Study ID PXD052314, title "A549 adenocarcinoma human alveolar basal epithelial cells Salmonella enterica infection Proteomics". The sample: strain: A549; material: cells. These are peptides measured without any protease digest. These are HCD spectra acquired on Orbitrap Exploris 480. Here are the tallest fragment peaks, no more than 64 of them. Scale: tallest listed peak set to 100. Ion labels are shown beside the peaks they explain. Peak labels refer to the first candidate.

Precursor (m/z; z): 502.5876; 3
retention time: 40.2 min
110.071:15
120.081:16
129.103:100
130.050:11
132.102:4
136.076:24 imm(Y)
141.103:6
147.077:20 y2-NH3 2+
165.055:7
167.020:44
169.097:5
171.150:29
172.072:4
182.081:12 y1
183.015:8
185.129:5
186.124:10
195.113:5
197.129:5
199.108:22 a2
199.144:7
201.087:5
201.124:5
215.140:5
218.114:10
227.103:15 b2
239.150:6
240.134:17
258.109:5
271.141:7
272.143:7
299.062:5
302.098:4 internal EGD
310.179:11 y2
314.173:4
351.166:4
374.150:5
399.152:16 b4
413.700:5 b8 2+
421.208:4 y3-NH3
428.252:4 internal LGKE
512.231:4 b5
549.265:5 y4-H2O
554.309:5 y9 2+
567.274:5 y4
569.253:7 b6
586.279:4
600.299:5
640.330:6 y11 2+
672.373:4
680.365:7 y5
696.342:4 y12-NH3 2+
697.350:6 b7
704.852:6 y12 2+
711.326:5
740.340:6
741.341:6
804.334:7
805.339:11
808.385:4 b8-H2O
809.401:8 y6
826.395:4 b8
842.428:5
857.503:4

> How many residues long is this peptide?
Peptide length = 13 residues.

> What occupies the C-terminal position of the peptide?
Y (tyrosine).

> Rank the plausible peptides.
- PEGDLGKEIEQKY (almost certain)

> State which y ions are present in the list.
y1, y2, y4, y5, y6, y9, y11 and y12.